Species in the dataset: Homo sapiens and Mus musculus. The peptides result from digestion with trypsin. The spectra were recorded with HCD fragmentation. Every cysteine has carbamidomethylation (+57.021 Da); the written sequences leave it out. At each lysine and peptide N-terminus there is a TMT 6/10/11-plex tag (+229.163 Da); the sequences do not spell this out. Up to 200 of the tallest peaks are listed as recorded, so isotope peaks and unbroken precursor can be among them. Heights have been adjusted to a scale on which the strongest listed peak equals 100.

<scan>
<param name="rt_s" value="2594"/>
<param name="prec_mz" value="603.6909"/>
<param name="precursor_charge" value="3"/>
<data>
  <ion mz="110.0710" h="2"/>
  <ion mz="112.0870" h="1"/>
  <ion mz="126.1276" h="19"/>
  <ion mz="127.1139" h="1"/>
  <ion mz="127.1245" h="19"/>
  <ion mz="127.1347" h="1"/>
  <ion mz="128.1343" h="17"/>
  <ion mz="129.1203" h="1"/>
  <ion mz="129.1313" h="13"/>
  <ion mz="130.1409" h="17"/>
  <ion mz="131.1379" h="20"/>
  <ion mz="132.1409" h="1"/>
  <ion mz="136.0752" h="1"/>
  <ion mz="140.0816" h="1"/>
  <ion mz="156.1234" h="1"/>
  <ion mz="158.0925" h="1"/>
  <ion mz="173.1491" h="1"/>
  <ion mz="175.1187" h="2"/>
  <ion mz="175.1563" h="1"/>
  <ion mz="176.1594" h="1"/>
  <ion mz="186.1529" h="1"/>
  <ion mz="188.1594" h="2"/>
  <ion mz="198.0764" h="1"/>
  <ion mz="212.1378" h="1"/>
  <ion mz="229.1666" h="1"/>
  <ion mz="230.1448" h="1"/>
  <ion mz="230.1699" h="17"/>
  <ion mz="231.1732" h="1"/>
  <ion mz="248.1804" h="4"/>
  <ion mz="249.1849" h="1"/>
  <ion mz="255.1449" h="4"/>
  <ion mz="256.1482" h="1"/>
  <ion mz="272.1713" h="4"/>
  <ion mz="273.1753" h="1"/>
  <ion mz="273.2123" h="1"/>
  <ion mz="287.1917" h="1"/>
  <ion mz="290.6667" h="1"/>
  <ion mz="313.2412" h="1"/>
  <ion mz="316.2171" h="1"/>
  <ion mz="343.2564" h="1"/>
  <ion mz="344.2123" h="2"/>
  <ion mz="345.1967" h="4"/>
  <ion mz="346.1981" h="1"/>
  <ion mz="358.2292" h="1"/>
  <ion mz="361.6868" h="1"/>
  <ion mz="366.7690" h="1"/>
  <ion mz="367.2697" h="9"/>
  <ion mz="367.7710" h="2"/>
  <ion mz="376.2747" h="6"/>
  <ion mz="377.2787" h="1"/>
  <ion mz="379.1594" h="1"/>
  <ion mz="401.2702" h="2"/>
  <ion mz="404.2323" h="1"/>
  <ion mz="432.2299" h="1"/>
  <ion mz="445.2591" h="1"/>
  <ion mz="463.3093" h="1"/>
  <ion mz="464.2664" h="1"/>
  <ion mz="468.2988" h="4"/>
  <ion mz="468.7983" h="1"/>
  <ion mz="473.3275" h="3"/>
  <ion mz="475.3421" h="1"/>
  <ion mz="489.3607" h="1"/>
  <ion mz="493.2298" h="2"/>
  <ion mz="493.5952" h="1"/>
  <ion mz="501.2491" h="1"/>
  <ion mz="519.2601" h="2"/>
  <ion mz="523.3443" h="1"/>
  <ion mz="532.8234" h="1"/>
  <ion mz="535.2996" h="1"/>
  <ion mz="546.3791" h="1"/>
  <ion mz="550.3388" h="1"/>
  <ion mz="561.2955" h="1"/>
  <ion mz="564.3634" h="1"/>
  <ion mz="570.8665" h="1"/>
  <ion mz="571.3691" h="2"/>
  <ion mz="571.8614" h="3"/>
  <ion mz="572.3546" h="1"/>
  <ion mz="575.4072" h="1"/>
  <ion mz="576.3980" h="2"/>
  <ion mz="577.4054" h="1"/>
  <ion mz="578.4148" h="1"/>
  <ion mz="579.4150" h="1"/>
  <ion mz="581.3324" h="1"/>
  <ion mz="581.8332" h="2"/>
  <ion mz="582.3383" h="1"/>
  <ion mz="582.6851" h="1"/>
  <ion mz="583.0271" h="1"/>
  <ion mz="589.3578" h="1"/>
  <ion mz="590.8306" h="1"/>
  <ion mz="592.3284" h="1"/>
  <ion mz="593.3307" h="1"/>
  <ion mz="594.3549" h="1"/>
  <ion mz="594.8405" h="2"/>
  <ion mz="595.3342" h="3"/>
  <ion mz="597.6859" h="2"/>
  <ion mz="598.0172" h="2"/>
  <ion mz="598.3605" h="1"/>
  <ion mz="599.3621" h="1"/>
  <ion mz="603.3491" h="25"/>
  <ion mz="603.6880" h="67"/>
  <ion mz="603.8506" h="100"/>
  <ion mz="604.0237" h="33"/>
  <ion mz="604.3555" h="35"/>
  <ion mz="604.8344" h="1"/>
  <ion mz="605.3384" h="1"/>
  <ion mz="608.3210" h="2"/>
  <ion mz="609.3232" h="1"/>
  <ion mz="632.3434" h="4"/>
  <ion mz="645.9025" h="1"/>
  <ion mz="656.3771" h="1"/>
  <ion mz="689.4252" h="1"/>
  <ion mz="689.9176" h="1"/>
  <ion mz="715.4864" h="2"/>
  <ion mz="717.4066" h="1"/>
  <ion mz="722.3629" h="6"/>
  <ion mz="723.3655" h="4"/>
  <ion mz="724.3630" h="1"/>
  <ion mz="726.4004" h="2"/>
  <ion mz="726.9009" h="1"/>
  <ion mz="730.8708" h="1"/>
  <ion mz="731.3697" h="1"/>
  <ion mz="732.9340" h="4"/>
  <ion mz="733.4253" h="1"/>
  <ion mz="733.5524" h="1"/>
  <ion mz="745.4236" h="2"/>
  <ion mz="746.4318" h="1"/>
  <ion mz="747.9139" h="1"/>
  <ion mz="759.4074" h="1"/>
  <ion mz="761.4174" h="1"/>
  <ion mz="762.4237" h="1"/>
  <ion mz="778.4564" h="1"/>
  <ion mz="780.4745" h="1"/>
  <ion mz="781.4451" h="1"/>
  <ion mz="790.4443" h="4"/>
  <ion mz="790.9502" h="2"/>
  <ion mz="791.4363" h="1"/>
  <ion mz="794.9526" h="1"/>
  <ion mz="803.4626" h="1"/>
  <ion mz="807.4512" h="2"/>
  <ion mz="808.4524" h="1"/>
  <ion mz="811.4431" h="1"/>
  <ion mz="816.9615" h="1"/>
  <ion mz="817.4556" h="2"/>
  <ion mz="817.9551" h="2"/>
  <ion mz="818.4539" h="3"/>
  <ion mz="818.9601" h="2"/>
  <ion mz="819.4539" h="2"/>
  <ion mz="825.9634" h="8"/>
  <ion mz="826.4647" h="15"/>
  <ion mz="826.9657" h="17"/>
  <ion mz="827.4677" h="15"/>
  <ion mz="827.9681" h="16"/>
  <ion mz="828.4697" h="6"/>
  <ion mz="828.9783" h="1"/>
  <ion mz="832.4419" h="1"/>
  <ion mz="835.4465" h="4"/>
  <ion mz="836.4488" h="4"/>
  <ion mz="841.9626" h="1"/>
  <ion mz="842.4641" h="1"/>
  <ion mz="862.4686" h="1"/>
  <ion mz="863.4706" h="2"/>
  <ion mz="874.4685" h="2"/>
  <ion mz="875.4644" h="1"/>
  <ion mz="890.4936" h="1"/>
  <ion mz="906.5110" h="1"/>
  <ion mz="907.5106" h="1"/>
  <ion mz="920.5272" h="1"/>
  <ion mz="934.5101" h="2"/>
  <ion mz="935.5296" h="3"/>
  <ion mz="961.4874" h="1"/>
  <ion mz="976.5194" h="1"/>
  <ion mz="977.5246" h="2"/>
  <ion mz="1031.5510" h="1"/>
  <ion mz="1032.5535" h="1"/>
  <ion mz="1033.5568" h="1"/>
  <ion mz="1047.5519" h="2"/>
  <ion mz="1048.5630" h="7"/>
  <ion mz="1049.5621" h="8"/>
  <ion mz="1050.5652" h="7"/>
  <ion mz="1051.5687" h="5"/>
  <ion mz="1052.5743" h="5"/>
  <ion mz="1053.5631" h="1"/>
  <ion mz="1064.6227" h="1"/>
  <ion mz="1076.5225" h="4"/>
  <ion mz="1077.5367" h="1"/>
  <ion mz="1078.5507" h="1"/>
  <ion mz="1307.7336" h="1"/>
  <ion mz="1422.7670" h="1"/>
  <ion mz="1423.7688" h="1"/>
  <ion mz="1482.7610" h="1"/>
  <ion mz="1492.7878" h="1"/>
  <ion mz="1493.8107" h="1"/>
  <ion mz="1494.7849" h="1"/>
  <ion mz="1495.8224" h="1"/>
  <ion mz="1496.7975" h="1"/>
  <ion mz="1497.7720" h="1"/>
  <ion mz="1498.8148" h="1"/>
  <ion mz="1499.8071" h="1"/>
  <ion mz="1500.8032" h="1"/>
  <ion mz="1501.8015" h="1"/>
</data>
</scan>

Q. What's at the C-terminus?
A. K (lysine).

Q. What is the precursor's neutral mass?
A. Taking the proton mass 1.00728 off the m/z and then multiplying by 3 gives 1808.051 Da.

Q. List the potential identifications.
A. DSSLLESDKK (99%)

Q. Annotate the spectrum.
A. 126.13 [reporter ion], 127.12 [reporter ion], 127.13 [reporter ion], 128.13 [reporter ion], 129.13 [reporter ion], 130.14 [reporter ion], 131.14 [reporter ion], 132.14 [reporter ion M+1], 230.17 [cleaved tag], 231.17 [cleaved tag M+1], 345.20 [b1], 346.20 [b1 M+1], 367.27 [y2^2], 367.77 [y2^2 M+1], 376.27 [y1], 377.28 [y1 M+1], 404.23 [a2], 432.23 [b2], 468.30 [y4^2], 468.80 [y4^2 M+1], 501.25 [b3-H2O], 519.26 [b3], 532.82 [y5^2], 589.36 [y6^2], 597.69 [parent-H2O^3], 598.02 [parent-H2O^3 M+1], 603.69 [parent^3], 604.02 [parent^3 M+1], 604.36 [parent^3 M+2], 632.34 [b4], 645.90 [y7^2], 689.43 [y8^2], 732.93 [y9^2], 745.42 [b5], 746.43 [b5 M+1], 874.47 [b6], 875.46 [b6 M+1], 1064.62 [y5], 1076.52 [b8]

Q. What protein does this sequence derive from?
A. Nuclear valosin-containing protein-like (Nvl, Q9DBY8, Mus musculus), residues 208 to 217.

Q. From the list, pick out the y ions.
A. y1, y2, y4, y5, y6, y7, y8 and y9.

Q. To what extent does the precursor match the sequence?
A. From the calculated m/z, 603.6906, an error of +0.5 ppm follows.